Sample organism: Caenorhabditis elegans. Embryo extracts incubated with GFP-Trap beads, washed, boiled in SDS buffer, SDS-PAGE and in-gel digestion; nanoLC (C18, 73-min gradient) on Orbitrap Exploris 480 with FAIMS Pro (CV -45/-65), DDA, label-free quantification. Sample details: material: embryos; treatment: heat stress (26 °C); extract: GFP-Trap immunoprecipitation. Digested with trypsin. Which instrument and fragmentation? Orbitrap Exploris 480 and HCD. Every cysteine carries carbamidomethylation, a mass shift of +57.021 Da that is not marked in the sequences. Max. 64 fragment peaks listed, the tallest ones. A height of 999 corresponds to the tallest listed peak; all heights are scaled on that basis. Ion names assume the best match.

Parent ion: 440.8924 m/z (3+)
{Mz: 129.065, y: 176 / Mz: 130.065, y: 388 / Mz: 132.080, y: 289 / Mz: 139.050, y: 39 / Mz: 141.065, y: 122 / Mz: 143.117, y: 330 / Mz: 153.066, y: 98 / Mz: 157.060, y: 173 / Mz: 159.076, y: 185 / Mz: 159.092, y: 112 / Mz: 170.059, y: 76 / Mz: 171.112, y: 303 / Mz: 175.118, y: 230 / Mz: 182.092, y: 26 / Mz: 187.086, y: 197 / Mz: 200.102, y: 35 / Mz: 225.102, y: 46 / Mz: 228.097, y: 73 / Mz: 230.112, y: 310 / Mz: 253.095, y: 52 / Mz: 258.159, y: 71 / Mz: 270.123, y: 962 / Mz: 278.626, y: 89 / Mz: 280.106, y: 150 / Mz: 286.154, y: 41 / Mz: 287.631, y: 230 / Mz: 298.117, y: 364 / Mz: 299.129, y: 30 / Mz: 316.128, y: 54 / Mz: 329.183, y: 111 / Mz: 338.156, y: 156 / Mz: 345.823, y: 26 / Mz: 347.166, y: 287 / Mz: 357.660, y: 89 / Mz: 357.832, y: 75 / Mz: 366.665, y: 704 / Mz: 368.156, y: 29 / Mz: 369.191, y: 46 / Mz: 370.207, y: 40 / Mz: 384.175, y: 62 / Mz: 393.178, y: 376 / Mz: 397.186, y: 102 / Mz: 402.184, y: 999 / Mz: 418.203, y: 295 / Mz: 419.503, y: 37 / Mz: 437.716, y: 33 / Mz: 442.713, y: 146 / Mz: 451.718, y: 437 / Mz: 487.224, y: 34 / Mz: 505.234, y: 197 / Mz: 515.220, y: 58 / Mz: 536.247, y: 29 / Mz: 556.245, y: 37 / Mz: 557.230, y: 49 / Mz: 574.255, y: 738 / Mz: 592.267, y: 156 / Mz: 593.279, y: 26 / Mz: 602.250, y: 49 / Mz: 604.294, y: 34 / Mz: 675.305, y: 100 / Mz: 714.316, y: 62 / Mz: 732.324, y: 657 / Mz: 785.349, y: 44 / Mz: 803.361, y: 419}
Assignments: -
Top hit: unassigned
Measured neutral mass: 1319.655 Da